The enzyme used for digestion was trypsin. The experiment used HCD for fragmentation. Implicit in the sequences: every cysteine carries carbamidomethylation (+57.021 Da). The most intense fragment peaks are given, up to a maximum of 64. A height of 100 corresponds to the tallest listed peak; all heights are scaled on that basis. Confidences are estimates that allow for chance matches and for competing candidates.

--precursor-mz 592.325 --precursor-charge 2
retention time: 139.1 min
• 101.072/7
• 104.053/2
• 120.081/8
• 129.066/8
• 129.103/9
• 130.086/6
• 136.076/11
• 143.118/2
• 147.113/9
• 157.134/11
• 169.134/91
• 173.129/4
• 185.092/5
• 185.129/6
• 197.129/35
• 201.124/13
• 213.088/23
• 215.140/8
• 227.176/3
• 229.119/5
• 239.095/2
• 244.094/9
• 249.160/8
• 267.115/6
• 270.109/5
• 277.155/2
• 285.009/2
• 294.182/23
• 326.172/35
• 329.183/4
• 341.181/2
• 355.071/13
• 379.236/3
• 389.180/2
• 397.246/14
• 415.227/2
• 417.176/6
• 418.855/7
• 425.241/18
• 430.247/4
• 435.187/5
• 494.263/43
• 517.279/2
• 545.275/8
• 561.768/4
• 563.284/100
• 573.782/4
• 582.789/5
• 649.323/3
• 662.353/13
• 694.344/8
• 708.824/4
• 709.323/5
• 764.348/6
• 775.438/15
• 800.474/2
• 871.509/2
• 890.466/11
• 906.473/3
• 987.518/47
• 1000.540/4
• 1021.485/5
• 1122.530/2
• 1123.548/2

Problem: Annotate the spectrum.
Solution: 147.113 is y1; 563.284 is y5; 662.353 is y6; 987.518 is y9; 494.263 is y9^2; 197.129 is b2; 294.182 is b3; 775.438 is b8; 890.466 is b9; 129.103 is y1-H2O; 130.086 is y1-NH3; 277.155 is y2-NH3; 169.134 is a2; 185.092 is int(PD-CO); 201.124 is int(DL-CO); 213.088 is int(PD); 229.119 is int(DL); 270.109 is int(PGN(deam)); 326.172 is int(PDL); 417.176 is int(PGN(deam)F); 425.241 is int(VPDL); 120.081 is Imm-F

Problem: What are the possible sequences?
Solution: PVPDLVPGN(deam)FK - 0.99

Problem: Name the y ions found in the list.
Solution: y1, y5, y6 and y9.

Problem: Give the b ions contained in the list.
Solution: b2, b3, b8 and b9.

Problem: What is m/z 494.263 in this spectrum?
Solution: m/z 494.263: y9^2, the last 9 residues (PDLVPGNFK), charge 2+.